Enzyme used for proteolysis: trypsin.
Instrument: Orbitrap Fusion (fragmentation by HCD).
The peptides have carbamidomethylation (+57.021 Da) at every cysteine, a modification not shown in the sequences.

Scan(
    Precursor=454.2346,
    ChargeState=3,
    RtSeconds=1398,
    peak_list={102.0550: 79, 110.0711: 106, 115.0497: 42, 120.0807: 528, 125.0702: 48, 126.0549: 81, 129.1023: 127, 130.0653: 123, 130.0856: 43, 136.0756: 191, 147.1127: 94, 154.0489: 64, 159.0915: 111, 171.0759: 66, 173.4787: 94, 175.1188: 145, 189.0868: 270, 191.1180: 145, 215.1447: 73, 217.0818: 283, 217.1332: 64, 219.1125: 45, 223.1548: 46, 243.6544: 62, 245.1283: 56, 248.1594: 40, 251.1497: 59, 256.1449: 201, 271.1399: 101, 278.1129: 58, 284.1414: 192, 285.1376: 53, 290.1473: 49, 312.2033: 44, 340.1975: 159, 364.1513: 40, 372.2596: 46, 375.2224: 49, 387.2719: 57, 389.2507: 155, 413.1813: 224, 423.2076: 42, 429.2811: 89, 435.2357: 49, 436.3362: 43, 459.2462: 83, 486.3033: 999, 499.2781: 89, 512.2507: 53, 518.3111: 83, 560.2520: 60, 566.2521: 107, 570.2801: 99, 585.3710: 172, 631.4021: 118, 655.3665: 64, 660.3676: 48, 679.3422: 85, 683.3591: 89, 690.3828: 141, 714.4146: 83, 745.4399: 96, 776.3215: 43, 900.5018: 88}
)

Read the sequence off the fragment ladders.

The 3+ precursor at m/z 454.2346 corresponds to a neutral mass of 1359.682 Da.

From a start of water plus a proton (19.018), the y ions read from the C-terminal end:
y1 147.1127: +128.0949 = K
y? 389.2507: +242.1380 = possibly E + L/I, or K + N
y? 486.3033: +97.0526 = P
y? 585.3710: +99.0677 = V
y? 714.4146: +129.0436 = E
y? 900.5018: +186.0872 = W
Last y -> MH+ (whole peptide): 460.19 = a gap that this step does not resolve

With a proton (1.007) as the starting point, the b ladder from the N-terminus reads:
b2 217.0818: +216.0745 = possibly D + T, or E + S
b3 364.1513: +147.0695 = F
b? 776.3215: +412.1702 = a gap that this step does not resolve

b 364.1513 plus y 900.5018 differs from the neutral mass plus two protons by 97.04 = P

Partial sequence: <216.0745>FPWEVP<242.1380>K.

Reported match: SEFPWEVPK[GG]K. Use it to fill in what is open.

216.0745 Da is SE, whose residues add up to 216.075.
242.1380 Da is K[GG], whose residues add up to 242.138.
Calculated mass 1359.682 Da; observed 1359.682 Da.

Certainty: very strong, 99%
Labelled peaks:
- 102.0550: imm E
- 120.0807: imm F
- 129.1023: y1-H2O+
- 130.0856: y1-NH3+
- 147.1127: y1+
- 159.0915: imm W
- 189.0868: a2+
- 217.0818: b2+
- 217.1332: int(FP-CO)
- 243.6544: y3++
- 245.1283: int(FP)
- 256.1449: int(PW-CO)
- 284.1414: int(PW)
- 312.2033: int(PK[GG]-CO)
- 340.1975: int(PK[GG])
- 364.1513: b3+
- 389.2507: y2+
- 413.1813: int(PWE)
- 486.3033: y3+
- 499.2781: y7++
- 512.2507: int(PWEV)
- 560.2520: int(EFPW)
- 585.3710: y4+
- 714.4146: y5+
- 776.3215: b6+
- 900.5018: y6+